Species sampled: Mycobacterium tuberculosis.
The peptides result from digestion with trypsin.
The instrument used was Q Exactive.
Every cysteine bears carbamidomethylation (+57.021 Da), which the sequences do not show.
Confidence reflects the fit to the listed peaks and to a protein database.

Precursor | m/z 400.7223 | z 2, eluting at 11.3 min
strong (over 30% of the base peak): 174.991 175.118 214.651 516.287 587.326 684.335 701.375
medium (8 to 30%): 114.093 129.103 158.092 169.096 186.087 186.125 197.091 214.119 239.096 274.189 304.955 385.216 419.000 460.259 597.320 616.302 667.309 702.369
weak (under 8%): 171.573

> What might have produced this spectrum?
VNANQVR
Conf.: 99%

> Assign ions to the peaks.
701.375 y6+ | 587.326 y5+ | 175.118 y1+ | 684.335 y6-NH3+ | 516.287 y4+ | 214.119 b2+ | 274.189 y2+ | 385.216 y3-NH3+ | 197.091 b2-NH3+ | 158.092 y1-NH3+ | 186.125 a2+ | 186.087 int. NA

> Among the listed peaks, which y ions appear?
y1, y2, y4, y5 and y6.

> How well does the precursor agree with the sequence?
Calculated m/z: 400.7223; error: 0.0 ppm.

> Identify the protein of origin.
NAD-specific glutamate dehydrogenase (gdh, O53203), residues 1133 to 1139.